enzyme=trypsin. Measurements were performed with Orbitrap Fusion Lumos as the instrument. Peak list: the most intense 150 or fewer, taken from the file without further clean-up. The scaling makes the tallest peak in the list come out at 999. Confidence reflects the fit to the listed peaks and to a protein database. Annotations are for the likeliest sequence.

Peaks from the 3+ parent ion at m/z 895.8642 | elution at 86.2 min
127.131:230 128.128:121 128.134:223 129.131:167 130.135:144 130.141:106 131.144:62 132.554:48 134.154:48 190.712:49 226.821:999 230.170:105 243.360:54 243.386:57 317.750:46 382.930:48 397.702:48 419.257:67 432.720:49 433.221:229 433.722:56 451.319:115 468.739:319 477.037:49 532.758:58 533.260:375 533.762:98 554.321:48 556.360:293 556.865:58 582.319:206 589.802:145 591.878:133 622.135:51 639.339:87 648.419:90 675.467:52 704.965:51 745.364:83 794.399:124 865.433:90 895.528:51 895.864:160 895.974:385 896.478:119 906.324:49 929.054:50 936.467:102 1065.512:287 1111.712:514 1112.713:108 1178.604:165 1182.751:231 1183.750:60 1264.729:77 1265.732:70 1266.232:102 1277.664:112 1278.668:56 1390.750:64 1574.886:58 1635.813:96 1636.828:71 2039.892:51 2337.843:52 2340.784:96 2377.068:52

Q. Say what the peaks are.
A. 1111.712 [y(4)], 556.360 [y(4)(2+)], 1065.512 [b(7)], 1182.751 [y(5)], 127.131 [tag reporter], 128.134 [tag reporter], 582.319 [b(2)], 129.131 [tag reporter], 1178.604 [b(8)], 895.864 [prec(3+)], 130.135 [tag reporter], 591.878 [y(5)(2+)], 794.399 [b(4)], 128.128 [tag reporter], 451.319 [y(1)], 1277.664 [b(9)], 1112.713 [y(4) M+1], 130.141 [tag reporter], 936.467 [b(6)], 648.419 [y(6)(2+)], 865.433 [b(5)], 419.257 [b(1)], 1390.750 [b(10)], 131.144 [tag reporter], 1183.750 [y(5) M+1], 556.865 [y(4)(2+) M+1], 1278.668 [b(9) M+1], 704.965 [y(7)(2+)], 554.321 [a(2)], 134.154 [tag reporter]

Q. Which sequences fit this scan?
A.
* (+304.21)-NYPDAAELVLLAPMK(+304.21)K(+304.21) (confidence 99%)

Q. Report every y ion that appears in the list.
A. y1, y4, y5, y6 and y7.